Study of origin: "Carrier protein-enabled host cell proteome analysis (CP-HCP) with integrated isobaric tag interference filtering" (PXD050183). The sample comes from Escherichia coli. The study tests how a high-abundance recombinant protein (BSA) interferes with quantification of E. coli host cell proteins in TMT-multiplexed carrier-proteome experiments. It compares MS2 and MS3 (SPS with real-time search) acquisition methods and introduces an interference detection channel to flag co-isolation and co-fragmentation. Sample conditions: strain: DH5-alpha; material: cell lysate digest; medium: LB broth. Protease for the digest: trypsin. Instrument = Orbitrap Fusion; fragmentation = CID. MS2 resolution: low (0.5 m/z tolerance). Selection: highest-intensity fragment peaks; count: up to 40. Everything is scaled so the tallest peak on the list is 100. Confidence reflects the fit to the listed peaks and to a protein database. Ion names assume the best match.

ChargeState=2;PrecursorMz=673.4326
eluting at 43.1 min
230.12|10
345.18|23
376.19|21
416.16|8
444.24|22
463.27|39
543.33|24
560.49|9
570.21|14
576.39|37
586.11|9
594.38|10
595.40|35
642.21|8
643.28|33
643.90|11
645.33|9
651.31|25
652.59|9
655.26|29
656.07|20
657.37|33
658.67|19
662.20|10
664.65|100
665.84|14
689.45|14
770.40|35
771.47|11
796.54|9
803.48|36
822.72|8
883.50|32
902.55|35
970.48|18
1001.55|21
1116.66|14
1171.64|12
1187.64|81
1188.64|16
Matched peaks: 376.19 -> y1; 463.27 -> y2; 576.39 -> y3; 689.45 -> y4; 803.48 -> y5; 902.55 -> y6; 1001.55 -> y7; 345.18 -> b1; 444.24 -> b2; 543.33 -> b3; 657.37 -> b4; 770.40 -> b5; 883.50 -> b6; 970.48 -> b7; 416.16 -> a2; 664.65 -> parent-H2O 2+; 771.47 -> b5 isotope
Interpretation: [TMT6plex]-DVVNLISK[TMT6plex] (99%)
Modified residues: a TMT 6/10/11-plex tag on the N-terminus and a TMT 6/10/11-plex tag on K8
Monoisotopic mass: 1344.8382 Da
Precursor mass error: +9.2 ppm
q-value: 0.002
Protein: Trehalose-6-phosphate hydrolase (treC, P28904)
Position in protein: 200-207
Species: Escherichia coli
Specificity: one end was not made by the enzyme
Stretches of unproven order: none